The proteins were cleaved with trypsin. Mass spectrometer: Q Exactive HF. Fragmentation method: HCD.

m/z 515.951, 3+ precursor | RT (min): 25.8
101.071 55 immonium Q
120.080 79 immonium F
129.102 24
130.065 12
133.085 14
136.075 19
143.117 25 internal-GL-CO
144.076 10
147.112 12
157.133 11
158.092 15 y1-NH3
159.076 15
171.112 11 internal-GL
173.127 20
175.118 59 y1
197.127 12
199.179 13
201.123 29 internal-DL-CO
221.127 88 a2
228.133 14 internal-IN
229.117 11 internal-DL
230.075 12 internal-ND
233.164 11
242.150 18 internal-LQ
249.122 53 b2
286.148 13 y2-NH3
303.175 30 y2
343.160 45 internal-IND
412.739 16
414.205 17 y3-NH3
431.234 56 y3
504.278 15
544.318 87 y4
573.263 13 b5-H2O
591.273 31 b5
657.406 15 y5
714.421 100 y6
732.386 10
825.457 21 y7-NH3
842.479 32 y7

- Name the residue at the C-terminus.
  R (arginine).

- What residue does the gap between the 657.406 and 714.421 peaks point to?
  gap=57.015; residue=glycine (G); residue mass=57.021

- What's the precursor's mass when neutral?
  Computed: 1544.831 Da. Method: (m/z − 1.00728) × 3.

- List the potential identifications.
  TFINDLQGLLQQR
How sure: 99%

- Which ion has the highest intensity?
  Ion y6 is the peak at m/z 714.421: the last 6 residues (GLLQQR), charge 1+.

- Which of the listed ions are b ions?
  b2 and b5.

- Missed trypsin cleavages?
  Zero missed sites.

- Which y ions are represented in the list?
  y1, y2, y3, y4, y5, y6 and y7.